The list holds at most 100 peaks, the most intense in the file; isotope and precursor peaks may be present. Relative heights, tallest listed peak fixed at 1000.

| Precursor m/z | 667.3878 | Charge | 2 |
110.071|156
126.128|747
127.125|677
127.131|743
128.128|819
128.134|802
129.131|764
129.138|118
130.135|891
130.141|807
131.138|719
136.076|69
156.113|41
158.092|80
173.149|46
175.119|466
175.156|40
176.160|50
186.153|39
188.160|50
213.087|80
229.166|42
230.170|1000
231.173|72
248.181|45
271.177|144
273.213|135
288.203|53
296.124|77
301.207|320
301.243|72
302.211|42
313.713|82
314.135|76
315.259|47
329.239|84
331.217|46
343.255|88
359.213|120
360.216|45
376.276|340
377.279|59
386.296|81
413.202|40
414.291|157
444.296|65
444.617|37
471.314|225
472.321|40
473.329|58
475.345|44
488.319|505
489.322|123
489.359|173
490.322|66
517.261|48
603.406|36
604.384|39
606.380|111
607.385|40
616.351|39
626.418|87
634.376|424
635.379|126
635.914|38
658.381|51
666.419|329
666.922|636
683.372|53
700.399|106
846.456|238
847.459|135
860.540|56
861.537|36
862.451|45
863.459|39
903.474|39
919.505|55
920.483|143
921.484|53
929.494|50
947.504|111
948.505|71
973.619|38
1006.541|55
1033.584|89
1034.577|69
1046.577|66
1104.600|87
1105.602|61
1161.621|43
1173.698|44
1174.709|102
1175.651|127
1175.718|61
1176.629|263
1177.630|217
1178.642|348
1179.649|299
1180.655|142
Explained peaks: 175.119 [y1 +R]; 288.203 [y2 +L]; 488.319 [y4 +TV]; 700.399 [y6 +PD]; 920.483 [y8 +GY]; 301.207 [b1 +(+229.16)-A]; 414.291 [b2 +L]; 471.314 [b3 +G]; 634.376 [b4 +Y]; 846.456 [b6 +PD]; 947.504 [b7 +T]; 1046.577 [b8 +V]; 158.092 [y1-NH3]; 271.177 [y2-NH3]; 683.372 [y6-NH3]; 929.494 [b7-H2O]; 273.213 [a1]; 386.296 [a2]; 606.380 [a4]; 919.505 [a7]; 658.381 [p-H2O^2]; 296.124 [internal-PDT-H2O]; 314.135 [internal-PDT]; 413.202 [internal-PDTV]; 136.076 [immonium Y]; 230.170 [intact tag]; 126.128 [reporter ion]; 127.125 [reporter ion]; 127.131 [reporter ion]; 128.128 [reporter ion]; 128.134 [reporter ion]; 129.131 [reporter ion]; 129.138 [reporter ion]; 130.135 [reporter ion]; 130.141 [reporter ion]; 131.138 [reporter ion]; 231.173 [intact tag isotope]; 302.211 [b1 isotope]; 472.321 [b3 isotope]; 489.322 [y4 isotope]; 490.322 [y4 2nd isotope]; 607.385 [a4 isotope]; 635.379 [b4 isotope]; 847.459 [b6 isotope]; 921.484 [y8 isotope]; 948.505 [b7 isotope]
Best match: (+229.16)-ALGYPDTVLR [99%]
Molecular formula: C58[13C]4H101N14[15N]O17
Monoisotopic mass: 1332.7604 Da
Precursor mass error: +0.5 ppm
Share of listed intensity explained: 70%
Source protein: Ribonuclease inhibitor (Rnh1, P29315)
Organism: Rattus norvegicus
Residues the ladder does not order: P5-D6

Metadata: The sample is from Rattus norvegicus. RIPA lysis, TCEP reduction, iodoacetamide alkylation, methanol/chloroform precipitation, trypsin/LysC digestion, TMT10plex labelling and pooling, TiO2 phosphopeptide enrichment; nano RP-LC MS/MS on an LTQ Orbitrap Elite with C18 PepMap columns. Recorded for this sample: strain: INS-1E; material: cell lysate; medium: Krebs-Ringer bicarbonate HEPES buffer; multiplexed conditions: high glucose 16.7 mM and low glucose 2.5 mM at 5, 30 and 60 min. Proteolytic enzyme: trypsin. Note that the instrument was LTQ Orbitrap Elite.